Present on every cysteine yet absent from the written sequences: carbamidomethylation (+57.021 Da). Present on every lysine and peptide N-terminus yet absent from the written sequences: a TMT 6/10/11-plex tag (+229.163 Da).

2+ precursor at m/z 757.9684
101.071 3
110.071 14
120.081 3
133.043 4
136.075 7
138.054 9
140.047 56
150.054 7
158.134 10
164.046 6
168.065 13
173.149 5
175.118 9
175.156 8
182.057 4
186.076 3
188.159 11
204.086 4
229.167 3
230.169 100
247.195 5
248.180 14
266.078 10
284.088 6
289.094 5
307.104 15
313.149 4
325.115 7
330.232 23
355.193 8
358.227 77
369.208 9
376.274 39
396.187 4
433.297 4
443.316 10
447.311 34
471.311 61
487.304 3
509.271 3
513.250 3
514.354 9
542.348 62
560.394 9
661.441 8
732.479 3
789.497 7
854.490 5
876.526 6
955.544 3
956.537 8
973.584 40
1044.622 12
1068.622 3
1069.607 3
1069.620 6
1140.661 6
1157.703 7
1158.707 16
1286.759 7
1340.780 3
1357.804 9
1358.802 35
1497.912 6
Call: QLAPSGATIAK
Est. probability: 99%
Elemental formula: C62[13C]8H121N15[15N]2O19
Bonds covered: 10 of 10
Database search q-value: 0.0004
Taxon: Nematostella vectensis
Neutral mass: 1513.922 Da
Stretches of unproven order: none
Interpreted peaks:
101.071 3 Imm-Q
110.071 14 ?
120.081 3 ?
133.043 4 ?
136.075 7 ?
138.054 9 ?
140.047 56 ?
150.054 7 ?
158.134 10 ?
164.046 6 ?
168.065 13 ?
173.149 5 ?
175.118 9 ?
175.156 8 ?
182.057 4 ?
186.076 3 ?
188.159 11 ?
204.086 4 ?
229.167 3 ?
230.169 100 intact tag
247.195 5 ?
248.180 14 ?
266.078 10 ?
284.088 6 ?
289.094 5 ?
307.104 15 ?
313.149 4 int(APSG)
325.115 7 ?
330.232 23 a1
355.193 8 ?
358.227 77 b1
369.208 9 ?
376.274 39 y1
396.187 4 ?
433.297 4 ?
443.316 10 a2
447.311 34 y2
471.311 61 b2
487.304 3 ?
509.271 3 ?
513.250 3 ?
514.354 9 a3
542.348 62 b3
560.394 9 y3
661.441 8 y4
732.479 3 y5
789.497 7 y6
854.490 5 b7
876.526 6 y7
955.544 3 b8
956.537 8 ?
973.584 40 y8
1044.622 12 y9
1068.622 3 b9
1069.607 3 ?
1069.620 6 ?
1140.661 6 ?
1157.703 7 y10
1158.707 16 ?
1286.759 7 ?
1340.780 3 ?
1357.804 9 ?
1358.802 35 ?
1497.912 6 ?

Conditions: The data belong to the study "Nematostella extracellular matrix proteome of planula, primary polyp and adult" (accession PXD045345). The sample was sourced from Nematostella vectensis. Conditions of this sample: material: decellularized mesoglea (extracellular matrix). The enzyme used for digestion was trypsin. The mass spectrometer was Q Exactive.